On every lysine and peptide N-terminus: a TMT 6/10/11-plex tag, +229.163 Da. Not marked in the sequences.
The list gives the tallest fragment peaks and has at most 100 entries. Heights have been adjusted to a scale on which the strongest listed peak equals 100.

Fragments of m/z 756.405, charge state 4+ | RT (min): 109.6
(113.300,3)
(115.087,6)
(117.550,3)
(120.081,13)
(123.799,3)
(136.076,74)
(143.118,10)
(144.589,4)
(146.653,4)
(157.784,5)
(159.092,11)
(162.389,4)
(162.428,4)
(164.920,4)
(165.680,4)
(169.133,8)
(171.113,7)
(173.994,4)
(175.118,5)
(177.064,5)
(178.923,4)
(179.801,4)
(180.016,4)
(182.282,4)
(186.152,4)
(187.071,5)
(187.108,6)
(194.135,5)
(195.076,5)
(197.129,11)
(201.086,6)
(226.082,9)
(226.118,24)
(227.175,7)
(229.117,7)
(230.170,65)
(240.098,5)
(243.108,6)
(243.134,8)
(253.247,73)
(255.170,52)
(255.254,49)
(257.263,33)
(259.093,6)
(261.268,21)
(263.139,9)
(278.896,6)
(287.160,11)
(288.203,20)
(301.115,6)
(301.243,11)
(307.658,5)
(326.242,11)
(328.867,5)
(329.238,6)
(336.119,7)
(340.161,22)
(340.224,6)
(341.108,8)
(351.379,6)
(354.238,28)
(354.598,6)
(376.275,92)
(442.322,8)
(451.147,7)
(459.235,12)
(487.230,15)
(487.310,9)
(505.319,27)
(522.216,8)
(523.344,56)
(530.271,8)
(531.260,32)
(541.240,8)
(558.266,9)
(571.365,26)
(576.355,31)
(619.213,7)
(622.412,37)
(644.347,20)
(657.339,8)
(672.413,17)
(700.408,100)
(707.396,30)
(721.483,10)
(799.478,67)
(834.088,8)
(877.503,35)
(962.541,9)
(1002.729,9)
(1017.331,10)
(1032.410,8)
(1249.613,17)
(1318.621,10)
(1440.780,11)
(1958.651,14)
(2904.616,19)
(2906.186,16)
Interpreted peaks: 376.28 y1; 505.32 y2; 576.36 y3; 707.40 y4; 877.50 y6; 329.24 b1; 442.32 b2; 571.37 b3; 700.41 b4; 799.48 b5; 962.54 b6; 1249.61 b9; 487.31 y2-H2O; 301.24 a1; 672.41 a4; 336.12 internal YGD; 451.15 internal YGDD; 136.08 imm. Y; 230.17 intact tag
Rank 1: VLEEVYGDDVEELDVLVGLMAEK - 99%
Modifications: only the fixed ones
Calculated monoisotopic mass: 3021.5874 Da
Explained intensity: 40%
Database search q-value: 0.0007
Protein's organism: Pisum sativum
Measured neutral mass: 3021.591 Da
Residues the ladder does not order: G7-D9, V10-V17, G18-L19

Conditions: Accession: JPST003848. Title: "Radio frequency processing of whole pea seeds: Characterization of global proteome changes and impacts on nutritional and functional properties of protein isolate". The sample material stems from Lathyrus oleraceus subsp. oleraceus. Recorded for this sample: material: seed protein isolate. Proteins were digested with trypsin. The spectra were recorded on Q Exactive.